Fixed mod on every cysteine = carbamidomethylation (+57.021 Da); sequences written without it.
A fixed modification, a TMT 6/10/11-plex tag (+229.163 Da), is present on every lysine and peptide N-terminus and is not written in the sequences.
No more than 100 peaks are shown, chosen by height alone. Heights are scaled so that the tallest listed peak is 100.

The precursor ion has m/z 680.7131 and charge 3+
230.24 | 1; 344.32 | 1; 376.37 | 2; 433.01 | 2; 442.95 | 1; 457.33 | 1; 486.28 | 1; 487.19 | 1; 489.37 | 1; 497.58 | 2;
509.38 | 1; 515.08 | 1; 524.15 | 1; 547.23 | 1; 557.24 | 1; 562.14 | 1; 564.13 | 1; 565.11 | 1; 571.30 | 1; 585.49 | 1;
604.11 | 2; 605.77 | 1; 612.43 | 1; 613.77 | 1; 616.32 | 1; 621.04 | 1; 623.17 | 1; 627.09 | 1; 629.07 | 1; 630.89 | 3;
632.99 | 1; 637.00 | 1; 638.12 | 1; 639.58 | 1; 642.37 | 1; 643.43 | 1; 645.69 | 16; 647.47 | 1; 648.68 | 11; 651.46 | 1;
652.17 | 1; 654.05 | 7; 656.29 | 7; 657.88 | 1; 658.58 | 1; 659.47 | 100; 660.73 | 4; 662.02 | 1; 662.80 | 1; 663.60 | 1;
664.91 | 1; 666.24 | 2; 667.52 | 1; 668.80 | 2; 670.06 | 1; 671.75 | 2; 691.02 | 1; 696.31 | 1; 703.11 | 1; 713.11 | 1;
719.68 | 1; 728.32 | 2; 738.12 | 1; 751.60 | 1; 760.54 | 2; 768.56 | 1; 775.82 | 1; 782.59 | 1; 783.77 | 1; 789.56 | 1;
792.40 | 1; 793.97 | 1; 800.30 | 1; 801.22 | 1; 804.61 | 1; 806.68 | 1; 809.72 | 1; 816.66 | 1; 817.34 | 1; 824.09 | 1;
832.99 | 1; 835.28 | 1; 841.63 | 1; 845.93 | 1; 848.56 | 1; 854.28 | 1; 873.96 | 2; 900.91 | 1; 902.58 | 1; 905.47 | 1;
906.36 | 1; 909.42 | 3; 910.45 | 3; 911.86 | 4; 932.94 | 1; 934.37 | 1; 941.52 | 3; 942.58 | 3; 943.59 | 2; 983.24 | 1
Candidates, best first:
  NLQM(+15.99)WEEMKK, probability 50%
  NLQMWEEM(+15.99)KK, probability 40%
Localization is not certain.
Protein: Bifunctional glutamate/proline--tRNA ligase (EPRS1, P07814)
Species: Homo sapiens
Matched peaks for the leading candidate: 376.37 y1, 433.01 y3 2+, 497.58 y4 2+

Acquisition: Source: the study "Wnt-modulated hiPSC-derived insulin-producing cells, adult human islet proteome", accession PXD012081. The origin of the sample is Homo sapiens. Sample conditions: run type: fraction series; material: hiPSC-derived pancreatic endocrine cells and adult pancreatic islets (mixed in TMT pool); extract: basic pH reversed-phase peptide fraction. Digestion: trypsin. Data were collected with CID fragmentation on Orbitrap Fusion. Low-resolution MS/MS; allow 0.5 m/z on fragment masses.